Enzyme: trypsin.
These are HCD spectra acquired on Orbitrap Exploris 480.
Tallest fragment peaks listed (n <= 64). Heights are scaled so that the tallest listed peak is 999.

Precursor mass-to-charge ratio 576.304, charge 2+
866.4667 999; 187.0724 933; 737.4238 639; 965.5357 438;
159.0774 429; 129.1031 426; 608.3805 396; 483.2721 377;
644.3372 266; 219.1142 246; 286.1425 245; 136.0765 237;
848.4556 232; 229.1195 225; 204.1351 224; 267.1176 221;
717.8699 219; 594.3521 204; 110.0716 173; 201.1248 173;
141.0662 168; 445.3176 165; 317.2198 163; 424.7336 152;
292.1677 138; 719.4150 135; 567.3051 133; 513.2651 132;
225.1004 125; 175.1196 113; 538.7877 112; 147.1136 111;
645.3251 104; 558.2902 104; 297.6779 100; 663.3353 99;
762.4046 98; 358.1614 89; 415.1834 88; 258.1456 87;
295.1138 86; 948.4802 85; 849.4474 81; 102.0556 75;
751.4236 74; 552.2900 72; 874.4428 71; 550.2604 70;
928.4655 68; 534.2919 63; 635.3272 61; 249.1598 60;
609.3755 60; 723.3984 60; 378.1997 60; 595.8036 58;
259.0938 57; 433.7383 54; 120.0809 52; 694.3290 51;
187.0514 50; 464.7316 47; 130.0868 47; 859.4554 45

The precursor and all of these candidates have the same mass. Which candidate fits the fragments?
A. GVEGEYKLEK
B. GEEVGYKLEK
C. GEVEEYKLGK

GEVEEYKLGK, labeled C. Ion types: b and y; matched: 4 for A, 6 for B and 14 for C.

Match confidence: 0.99
Peak labels:
Imm-E: 102.0556
y1-H2O+: 129.1031
y1-NH3+: 130.0868
Imm-Y: 136.0765
y1+: 147.1136
a2+: 159.0774
b2+: 187.0724
int(EV-CO): 201.1248
y2+: 204.1351
int(EV): 229.1195
a3+: 258.1456
int(EE): 259.0938
b3+: 286.1425
int(YK): 292.1677
y3+: 317.2198
int(EVE): 358.1614
b4+: 415.1834
y7-H2O++: 424.7336
y7++: 433.7383
y4+: 445.3176
y8++: 483.2721
int(EYKL): 534.2919
y9-H2O++: 538.7877
y5+: 608.3805
y6-H2O+: 719.4150
y6+: 737.4238
y7-H2O+: 848.4556
y7-NH3+: 849.4474
y7+: 866.4667
b8+: 948.4802
y8+: 965.5357